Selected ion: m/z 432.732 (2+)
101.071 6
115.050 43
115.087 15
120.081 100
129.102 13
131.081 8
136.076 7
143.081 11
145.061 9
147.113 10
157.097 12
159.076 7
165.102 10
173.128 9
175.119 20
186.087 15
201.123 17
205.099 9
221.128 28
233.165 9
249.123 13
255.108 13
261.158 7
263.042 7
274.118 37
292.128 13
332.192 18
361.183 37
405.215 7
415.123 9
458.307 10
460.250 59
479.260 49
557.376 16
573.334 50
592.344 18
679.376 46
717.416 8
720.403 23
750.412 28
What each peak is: 120.081 = immonium F, 479.260 = y5, 679.376 = y7, 115.050 = b1, 750.412 = y8, 592.344 = y6, 332.192 = y4, 201.123 = y2-NH3, 186.087 = b2, 129.102 = y1-H2O, 255.108 = b3-H2O, 147.113 = y1, 205.099 = int. FG, 233.165 = int. IF-CO, 131.081 = int. AS-CO, 405.215 = int. SIFG, 261.158 = int. IF, 159.076 = int. AS
Suggested sequence: [Carbamyl]-AASIFGGAK
ID confidence: 0.99
Not ruled out: none close
Monoisotopic mass: 863.4501 Da
Bond coverage: 6 of 8
Protein match: Eukaryotic translation initiation factor 4B (EIF4B, P23588)
Protein positions: 357-365
Measured neutral mass: 863.449 Da

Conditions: The sample under study is from Homo sapiens. Recorded for this sample: material: cell line; strain: 59M. Enzymatic digestion was performed using trypsin. Which fragmentation method? HCD.